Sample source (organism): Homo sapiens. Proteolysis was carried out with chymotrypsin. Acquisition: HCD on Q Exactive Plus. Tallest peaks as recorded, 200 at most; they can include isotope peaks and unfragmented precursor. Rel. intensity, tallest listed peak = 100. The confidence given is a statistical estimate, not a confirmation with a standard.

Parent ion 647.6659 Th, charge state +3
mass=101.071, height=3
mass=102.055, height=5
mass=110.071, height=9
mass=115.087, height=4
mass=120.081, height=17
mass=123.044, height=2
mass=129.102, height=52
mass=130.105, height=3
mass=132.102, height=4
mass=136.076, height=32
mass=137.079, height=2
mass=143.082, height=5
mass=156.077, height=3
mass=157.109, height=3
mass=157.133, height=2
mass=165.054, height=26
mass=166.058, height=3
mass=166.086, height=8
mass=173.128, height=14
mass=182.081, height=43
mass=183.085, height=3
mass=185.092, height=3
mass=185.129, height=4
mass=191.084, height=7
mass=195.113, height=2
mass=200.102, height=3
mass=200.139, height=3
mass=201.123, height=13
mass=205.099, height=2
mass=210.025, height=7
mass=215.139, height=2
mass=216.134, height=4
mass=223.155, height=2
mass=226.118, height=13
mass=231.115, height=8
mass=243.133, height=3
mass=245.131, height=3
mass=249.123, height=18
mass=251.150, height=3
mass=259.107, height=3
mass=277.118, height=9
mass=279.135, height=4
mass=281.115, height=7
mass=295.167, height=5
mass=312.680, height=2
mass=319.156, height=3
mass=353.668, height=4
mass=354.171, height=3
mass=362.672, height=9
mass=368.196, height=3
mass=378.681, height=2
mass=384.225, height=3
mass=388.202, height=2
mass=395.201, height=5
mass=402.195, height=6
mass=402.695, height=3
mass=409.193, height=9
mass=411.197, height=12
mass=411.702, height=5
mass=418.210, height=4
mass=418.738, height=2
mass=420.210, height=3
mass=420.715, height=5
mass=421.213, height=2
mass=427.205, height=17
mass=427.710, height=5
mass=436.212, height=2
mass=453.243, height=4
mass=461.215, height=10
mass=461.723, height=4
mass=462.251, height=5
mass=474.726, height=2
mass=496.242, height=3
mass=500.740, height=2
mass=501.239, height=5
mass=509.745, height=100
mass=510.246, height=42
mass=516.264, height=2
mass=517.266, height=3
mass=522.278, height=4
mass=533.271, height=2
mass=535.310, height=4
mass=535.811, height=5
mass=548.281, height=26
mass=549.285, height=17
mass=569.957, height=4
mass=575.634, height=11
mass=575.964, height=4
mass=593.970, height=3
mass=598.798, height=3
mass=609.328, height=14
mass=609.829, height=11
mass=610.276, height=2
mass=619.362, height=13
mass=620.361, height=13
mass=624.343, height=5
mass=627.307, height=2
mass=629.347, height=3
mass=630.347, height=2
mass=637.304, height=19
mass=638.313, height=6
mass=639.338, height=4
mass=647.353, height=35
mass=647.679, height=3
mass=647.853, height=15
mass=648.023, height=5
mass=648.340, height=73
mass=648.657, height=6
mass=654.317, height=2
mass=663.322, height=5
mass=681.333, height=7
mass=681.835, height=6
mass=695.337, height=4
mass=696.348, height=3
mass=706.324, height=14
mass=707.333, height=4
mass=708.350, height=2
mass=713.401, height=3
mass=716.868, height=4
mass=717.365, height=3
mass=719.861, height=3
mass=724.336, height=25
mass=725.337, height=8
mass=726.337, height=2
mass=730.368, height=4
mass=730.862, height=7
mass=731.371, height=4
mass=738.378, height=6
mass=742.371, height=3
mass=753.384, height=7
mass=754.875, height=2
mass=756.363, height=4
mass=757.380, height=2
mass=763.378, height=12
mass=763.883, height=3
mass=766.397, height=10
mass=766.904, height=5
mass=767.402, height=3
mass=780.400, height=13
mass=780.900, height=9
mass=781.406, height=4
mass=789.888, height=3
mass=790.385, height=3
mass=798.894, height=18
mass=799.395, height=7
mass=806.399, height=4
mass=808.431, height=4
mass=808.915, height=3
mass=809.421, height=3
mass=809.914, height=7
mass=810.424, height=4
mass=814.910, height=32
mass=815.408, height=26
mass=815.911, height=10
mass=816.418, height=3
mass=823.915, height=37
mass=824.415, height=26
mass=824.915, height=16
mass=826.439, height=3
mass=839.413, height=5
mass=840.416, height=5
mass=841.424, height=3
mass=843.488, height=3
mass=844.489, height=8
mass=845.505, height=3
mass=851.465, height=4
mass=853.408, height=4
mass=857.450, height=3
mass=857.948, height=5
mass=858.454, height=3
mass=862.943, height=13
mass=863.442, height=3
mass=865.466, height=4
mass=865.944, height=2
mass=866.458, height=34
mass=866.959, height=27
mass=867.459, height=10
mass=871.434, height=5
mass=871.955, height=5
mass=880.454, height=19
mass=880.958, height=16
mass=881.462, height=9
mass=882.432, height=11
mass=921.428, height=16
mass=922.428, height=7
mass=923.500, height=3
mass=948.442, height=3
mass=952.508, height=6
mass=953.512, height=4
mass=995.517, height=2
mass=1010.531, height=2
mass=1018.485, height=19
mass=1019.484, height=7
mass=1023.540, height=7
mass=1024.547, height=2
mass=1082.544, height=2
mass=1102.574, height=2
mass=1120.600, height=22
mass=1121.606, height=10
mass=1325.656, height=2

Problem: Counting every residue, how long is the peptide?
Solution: Residue count: 17.

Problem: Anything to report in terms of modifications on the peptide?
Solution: The answer is no.

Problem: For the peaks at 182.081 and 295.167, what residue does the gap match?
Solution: The observed gap, 113.086, agrees with the residue mass of leucine or isoleucine (L/I), 113.084.

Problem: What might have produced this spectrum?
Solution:
- RHDIDSPPASERVVSIY, 99%

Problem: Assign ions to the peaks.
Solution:
102.06: immonium E
110.07: immonium H
136.08: immonium Y
137.08: immonium Y isotope
182.08: y1
183.09: y1 isotope
205.10: b3^2
295.17: y2
319.16: b5^2
353.67: b6-H2O^2
354.17: b6-H2O^2 isotope
362.67: b6^2
402.20: b7-H2O^2
402.70: b7-H2O^2 isotope
409.19: b3
411.20: b7^2
411.70: b7^2 isotope
522.28: b4
609.33: y11^2
609.83: y11^2 isotope
637.30: b5
638.31: b5 isotope
681.33: b12^2
681.84: b12^2 isotope
706.32: b6-H2O
707.33: b6-H2O isotope
724.34: b6
725.34: b6 isotope
726.34: b6 2nd isotope
730.86: b13^2
780.40: b14^2
780.90: b14^2 isotope
781.41: b14^2 2nd isotope
814.91: b15-H2O^2
815.41: b15-H2O^2 isotope
815.91: b15-H2O^2 2nd isotope
816.42: b15-H2O^2 3rd isotope
823.92: b15^2
824.42: b15^2 isotope
824.92: b15^2 2nd isotope
880.45: b16^2
880.96: b16^2 isotope
881.46: b16^2 2nd isotope
952.51: y8
953.51: y8 isotope
1023.54: y9
1024.55: y9 isotope
1120.60: y10
1121.61: y10 isotope

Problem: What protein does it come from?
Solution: DOMON domain-containing protein FRRS1L (FRRS1L, Q9P0K9), residues 241 to 257.

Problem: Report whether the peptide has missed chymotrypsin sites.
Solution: None present.

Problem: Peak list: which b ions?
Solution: b3, b4, b5, b6, b7, b12, b13, b14, b15 and b16.